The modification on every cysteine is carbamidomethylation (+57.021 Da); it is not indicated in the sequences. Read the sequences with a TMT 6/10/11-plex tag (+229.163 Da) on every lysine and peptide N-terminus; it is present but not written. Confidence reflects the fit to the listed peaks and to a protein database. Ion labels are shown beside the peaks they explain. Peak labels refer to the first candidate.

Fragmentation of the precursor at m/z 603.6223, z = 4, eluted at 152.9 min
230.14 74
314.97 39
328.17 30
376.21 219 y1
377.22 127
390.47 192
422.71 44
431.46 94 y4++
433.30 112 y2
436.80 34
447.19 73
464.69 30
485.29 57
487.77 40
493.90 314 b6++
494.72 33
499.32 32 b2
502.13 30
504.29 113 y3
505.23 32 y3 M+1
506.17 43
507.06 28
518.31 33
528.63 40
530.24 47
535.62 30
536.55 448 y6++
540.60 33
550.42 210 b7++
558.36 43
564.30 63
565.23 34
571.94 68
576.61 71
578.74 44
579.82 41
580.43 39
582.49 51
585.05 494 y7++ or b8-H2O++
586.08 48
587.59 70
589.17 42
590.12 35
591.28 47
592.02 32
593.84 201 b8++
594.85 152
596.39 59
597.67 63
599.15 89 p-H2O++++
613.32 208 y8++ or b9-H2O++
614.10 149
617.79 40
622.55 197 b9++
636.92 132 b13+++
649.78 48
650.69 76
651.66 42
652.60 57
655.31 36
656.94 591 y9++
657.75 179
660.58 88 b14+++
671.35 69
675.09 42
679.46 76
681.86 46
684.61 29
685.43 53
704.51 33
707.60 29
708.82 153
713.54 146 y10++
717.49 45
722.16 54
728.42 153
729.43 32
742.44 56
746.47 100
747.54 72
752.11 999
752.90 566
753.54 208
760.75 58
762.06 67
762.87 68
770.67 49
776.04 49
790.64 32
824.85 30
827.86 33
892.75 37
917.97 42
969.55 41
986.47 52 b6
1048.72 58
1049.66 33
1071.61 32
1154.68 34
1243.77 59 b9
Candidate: LREMLNISGPPLKAGK
Probability: 99%
PTMs: only the fixed ones; Theoretical neutral mass: 2410.4703 Da; Precursor mass error: -4.2 ppm; Share of listed intensity explained: 38%; Bonds covered: 10 of 15; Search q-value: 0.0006; Source protein: Cytosol aminopeptidase (Lap3, Q68FS4); Residues: 67-82; Taxon: Rattus norvegicus; Order not fixed by the main ion series: L1-R2, E3-N6, P11-L12

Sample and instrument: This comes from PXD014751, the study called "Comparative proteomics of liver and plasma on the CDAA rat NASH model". The specimen is from Rattus norvegicus. Conditions of this sample: strain: Han Wistar (RjHan:WI); time: 12 weeks on diet; diet: CDAA and CSAA animals mixed in one TMT plex. Cleaved with trypsin. Fragmentation: CID; instrument: Orbitrap Fusion Lumos. Fragments were measured at unit resolution, so match them within 0.5 m/z.